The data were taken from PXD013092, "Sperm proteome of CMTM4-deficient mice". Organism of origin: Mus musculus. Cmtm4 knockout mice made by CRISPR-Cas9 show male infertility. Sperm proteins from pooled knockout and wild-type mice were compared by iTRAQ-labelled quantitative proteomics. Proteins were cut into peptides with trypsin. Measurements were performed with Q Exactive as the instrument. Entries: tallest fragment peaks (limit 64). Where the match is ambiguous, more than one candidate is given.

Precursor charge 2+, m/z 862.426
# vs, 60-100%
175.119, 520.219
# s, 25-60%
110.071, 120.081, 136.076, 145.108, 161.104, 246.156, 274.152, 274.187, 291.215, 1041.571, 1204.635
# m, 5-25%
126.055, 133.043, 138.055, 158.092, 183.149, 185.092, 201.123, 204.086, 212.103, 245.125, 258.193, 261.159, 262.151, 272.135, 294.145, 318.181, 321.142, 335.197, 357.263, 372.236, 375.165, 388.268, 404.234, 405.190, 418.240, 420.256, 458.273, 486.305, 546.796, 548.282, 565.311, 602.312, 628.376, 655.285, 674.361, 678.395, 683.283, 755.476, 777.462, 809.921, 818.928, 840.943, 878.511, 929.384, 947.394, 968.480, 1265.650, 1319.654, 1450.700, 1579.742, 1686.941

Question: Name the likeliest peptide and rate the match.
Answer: [iTRAQ4plex]-EMN[Deamidated]YYTVLFGVSR
Estimated confidence: 0.99

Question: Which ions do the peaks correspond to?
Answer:
ion	m/z
imm. F	120.081
imm. Y	136.076
tag ion	145.108
y1-NH3	158.092
y1	175.119
internal TV	201.123
y2-NH3	245.125
a1	246.156
internal LF	261.159
y2	262.151
b1	274.152
internal LFG	318.181
b2	405.190
y4	418.240
b3	520.219
y5-NH3	548.282
y5	565.311
a4	655.285
y6	678.395
b4	683.283
y7	777.462
y8	878.511
b6-H2O	929.384
b6	947.394
y9	1041.571
y10	1204.635
y11	1319.654
y12	1450.700

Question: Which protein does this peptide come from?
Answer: Citrate synthase, mitochondrial (Cs, Q9CZU6), residues 416 to 428 (shared; other genes: 1).